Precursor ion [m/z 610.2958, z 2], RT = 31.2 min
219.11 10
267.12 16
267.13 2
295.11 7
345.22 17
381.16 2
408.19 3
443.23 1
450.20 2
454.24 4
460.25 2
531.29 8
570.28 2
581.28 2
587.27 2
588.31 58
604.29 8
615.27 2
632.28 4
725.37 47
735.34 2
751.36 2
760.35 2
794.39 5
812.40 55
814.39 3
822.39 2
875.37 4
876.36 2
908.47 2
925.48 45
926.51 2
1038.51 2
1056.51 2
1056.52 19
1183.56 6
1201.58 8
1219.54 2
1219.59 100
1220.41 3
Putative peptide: YMLSHGADGLR
Reliability: very strong
Chemical formula: C52H82N16O16S
Intensity explained: 87%
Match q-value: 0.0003
Protein match: Probable glycine dehydrogenase (decarboxylating) subunit 2 (gcvPB, Q9A354)
Neutral mass: 1218.577 Da
Termini: one end was not made by the enzyme
Order not fixed by the main ion series: G9-R11
Annotated peaks: a(2) (267.12); b(2) (295.11); y(3) (345.22); b(3) (408.19); y(4)-NH3 (443.23); y(9)-H2O++ (454.24); y(4) (460.25); y(5) (531.29); y(6) (588.31); a(5) (604.29); b(5) (632.28); y(7) (725.37); b(7) (760.35); y(8)-H2O (794.39); y(8) (812.40); b(8) (875.37); y(9)-NH3 (908.47); y(9) (925.48); y(10)-H2O (1038.51); y(10) (1056.52); precursor (1219.59)

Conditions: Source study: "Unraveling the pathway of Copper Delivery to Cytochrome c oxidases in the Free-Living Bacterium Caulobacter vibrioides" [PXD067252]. The specimen is from Caulobacter vibrioides NA1000. Sample details: strain: NA1000; material: whole cells. The protein sample was treated with trypsin for digestion. Tandem mass spectra were obtained on timsTOF Pro.